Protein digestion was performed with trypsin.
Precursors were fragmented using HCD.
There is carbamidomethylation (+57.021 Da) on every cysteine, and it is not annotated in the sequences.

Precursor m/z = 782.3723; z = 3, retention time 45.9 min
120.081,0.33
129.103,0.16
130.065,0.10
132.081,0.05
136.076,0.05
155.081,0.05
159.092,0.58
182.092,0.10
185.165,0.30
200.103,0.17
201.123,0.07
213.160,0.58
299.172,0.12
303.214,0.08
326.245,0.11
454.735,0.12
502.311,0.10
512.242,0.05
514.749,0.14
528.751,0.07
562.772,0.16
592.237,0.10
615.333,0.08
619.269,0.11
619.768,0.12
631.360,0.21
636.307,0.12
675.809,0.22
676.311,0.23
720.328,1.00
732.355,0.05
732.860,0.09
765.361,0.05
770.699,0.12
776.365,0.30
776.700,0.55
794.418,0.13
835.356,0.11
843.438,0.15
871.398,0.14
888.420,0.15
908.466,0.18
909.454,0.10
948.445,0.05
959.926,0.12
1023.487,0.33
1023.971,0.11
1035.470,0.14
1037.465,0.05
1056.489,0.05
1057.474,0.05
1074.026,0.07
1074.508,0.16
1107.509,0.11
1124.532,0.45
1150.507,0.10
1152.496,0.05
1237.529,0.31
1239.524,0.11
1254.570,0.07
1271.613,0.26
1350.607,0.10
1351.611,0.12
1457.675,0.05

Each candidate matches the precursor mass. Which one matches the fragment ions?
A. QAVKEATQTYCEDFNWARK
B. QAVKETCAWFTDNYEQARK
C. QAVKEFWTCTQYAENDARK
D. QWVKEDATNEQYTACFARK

Answer: B
Compare the matched b and y ions: 5 for A, 19 for B, 6 for C and 1 for D.

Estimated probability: 99%
Identified fragments: 120.081 [immonium F] | 129.103 [y1-H2O] | 136.076 [immonium Y] | 159.092 [immonium W] | 182.092 [b2-H2O] | 200.103 [b2] | 299.172 [b3] | 303.214 [y2] | 454.735 [y7++] | 502.311 [y4] | 512.242 [y8++] | 528.751 [b9-H2O++] | 562.772 [y9++] | 631.360 [y5] | 636.307 [y10++] | 776.365 [prec-H2O+++] | 776.700 [prec-NH3+++] | 794.418 [y6] | 871.398 [b8-NH3] | 888.420 [b8] | 908.466 [y7] | 959.926 [y15++] | 1023.487 [y8] | 1023.971 [y16++] | 1056.489 [b9-H2O] | 1057.474 [b9-NH3] | 1074.508 [b9] | 1107.509 [y9-NH3] | 1124.532 [y9] | 1254.570 [y10-NH3] | 1271.613 [y10] | 1457.675 [y11]